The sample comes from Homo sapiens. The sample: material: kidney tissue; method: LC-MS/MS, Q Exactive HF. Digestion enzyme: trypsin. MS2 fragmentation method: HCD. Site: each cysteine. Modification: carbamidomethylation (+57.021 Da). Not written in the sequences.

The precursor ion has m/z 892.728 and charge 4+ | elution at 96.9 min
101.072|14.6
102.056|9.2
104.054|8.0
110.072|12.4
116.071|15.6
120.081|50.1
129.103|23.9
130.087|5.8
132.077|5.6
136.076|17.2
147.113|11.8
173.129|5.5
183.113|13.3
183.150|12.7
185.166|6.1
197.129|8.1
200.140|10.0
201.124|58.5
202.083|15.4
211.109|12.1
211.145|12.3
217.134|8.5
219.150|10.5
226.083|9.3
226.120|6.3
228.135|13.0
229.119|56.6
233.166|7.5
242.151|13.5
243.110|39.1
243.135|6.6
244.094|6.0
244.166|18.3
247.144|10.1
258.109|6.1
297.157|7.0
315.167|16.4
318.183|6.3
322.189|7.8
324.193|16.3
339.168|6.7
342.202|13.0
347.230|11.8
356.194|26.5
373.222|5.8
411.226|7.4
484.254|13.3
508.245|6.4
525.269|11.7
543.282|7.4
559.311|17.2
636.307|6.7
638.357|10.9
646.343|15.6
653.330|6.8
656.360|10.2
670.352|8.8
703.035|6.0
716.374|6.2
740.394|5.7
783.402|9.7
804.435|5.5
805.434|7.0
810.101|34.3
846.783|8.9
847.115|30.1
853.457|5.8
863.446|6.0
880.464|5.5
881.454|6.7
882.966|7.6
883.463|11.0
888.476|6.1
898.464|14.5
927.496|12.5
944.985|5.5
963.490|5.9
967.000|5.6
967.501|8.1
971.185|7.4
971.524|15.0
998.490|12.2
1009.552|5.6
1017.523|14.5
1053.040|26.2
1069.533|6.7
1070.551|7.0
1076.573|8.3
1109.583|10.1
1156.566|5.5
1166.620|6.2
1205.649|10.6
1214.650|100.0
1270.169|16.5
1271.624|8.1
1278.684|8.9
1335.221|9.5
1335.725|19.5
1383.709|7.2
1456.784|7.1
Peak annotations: y1 (147.113), y3 (347.230), y5 (559.311), y6 (646.343), y7 (783.402), y9 (998.490), y10 (1069.533), y11 (1156.566), y15(2+) (805.434), y18(2+) (967.000), y19(2+) (1017.523), y20(2+) (1053.040), y21(2+) (1109.583), y23(2+) (1214.650), y23(3+) (810.101), y24(2+) (1278.684), y25(2+) (1335.221), y27(3+) (971.185), b2 (229.119), b3 (342.202), b5 (543.282), b6 (656.360), b8 (898.464), y1-18 (129.103), y1-17 (130.087), y23-18(2+) (1205.649), y24-17(2+) (1270.169), b2-18 (211.109), b3-18 (324.193), b4-18 (411.226), b5-18 (525.269), b6-18 (638.357), b8-18 (880.464), a1 (102.056), a2 (201.124), PL-28 internal (183.150), NI-28 internal (200.140), SN internal (202.083), PL internal (211.145), QP internal (226.120), NI internal (228.135), QL internal (242.151), NQ internal (243.110), LSN-18 internal (297.157), LSN internal (315.167), INQ internal (356.194), NQLQ internal (484.254), Q immonium (101.072), H immonium (110.072), y18(2+) M+1 (967.501), y27(3+) M+1 (971.524), y25(2+) M+1 (1335.725)
Putative IDs:
#1 EVLSNINQLQPLIATHADLLLNSASQHSPDSLK selected as M+1: 0.90
Modified residues: none
Theoretical neutral mass: 3565.8740 Da
Bond coverage: 20 of 32
Protein match: Inositol polyphosphate 4-phosphatase type II (INPP4B, O15327)
Organism: Homo sapiens
Observed mass: 3566.883 Da (M+1 peak)